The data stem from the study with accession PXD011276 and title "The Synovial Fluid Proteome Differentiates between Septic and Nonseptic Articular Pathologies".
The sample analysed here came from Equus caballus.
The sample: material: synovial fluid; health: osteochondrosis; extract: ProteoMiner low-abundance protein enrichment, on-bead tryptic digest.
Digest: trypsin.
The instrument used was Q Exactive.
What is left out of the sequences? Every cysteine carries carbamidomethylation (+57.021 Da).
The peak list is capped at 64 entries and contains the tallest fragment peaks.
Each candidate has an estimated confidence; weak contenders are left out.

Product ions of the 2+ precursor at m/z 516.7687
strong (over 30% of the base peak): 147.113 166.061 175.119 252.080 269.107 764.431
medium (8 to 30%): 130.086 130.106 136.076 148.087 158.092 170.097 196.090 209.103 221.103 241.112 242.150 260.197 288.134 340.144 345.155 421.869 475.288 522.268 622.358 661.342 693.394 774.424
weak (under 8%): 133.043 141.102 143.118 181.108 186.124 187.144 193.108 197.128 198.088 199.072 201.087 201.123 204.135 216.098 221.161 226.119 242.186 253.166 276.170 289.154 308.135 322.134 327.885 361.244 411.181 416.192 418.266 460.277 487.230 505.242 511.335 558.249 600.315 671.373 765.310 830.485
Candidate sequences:
  MHAAFGGTLK	0.99
Molecular formula: C46H73N13O12S | Theoretical neutral mass: 1031.5222 Da | Precursor mass error: +0.6 ppm | Protein: Phospholipid transfer protein (PLTP, F7CR03) | Observed mass: 1031.523 Da | Order taken from the database: M1-H2
Fragment annotation:
130.086: y1-NH3
147.113: y1
181.108: HA-CO internal
198.088: GGT-H2O internal
209.103: HA internal
216.098: GGT internal
241.112: a2
242.186: y2-H2O
260.197: y2
269.107: b2
308.135: b6 2+
322.134: b3-H2O
340.144: b3
361.244: y3
411.181: b4
418.266: y4
475.288: y5
558.249: b5
622.358: y6
693.394: y7
764.431: y8